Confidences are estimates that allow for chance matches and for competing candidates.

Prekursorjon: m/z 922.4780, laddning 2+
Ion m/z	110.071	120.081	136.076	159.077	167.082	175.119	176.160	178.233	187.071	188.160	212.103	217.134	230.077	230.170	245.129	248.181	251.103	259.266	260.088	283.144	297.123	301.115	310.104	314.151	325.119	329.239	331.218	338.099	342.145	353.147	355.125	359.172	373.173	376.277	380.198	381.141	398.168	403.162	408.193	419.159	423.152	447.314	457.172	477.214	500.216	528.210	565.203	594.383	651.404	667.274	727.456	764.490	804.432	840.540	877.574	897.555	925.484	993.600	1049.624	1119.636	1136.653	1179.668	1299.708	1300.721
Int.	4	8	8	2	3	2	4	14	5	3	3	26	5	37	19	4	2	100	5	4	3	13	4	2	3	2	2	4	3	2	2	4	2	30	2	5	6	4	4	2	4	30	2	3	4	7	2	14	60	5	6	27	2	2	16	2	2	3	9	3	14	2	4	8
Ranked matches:
- ADNPFYSGDLLGFAK[+229.1629] (confidence 0.99)
Precursor error: +3.2 ppm | Bonds covered: 12 of 14 | Source protein: Spore coat protein F (cotF, P23261) | Location: 77-91 | Observed mass: 1842.941 Da
Interpreted peaks: imm F (120.081), imm Y (136.076), a2 (159.077), b2 (187.071), int NP (212.103), int PF-CO (217.134), int DN (230.077), cleaved tag (230.170), int PF (245.129), int YS (251.103), int SGD (260.088), b3 (301.115), int NPF (359.172), int SGDL (373.173), y1 (376.277), b4-NH3 (381.141), b4 (398.168), int PFY (408.193), int YSGD (423.152), y2 (447.314), b5-NH3 (528.210), y3 (594.383), y4 (651.404), int PFYSGD (667.274), y5 (764.490), y6 (877.574), y8 (1049.624), y9-NH3 (1119.636), y9 (1136.653), y10 (1299.708)

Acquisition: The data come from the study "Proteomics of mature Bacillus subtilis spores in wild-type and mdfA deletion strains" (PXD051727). Organism: Bacillus subtilis PY79. Conditions of this sample: strain: PY79; material: mature spores; extract: high pH reversed-phase peptide fraction; fraction: 4. Proteins were cut into peptides with trypsin. Tandem mass spectra were obtained on Orbitrap Fusion.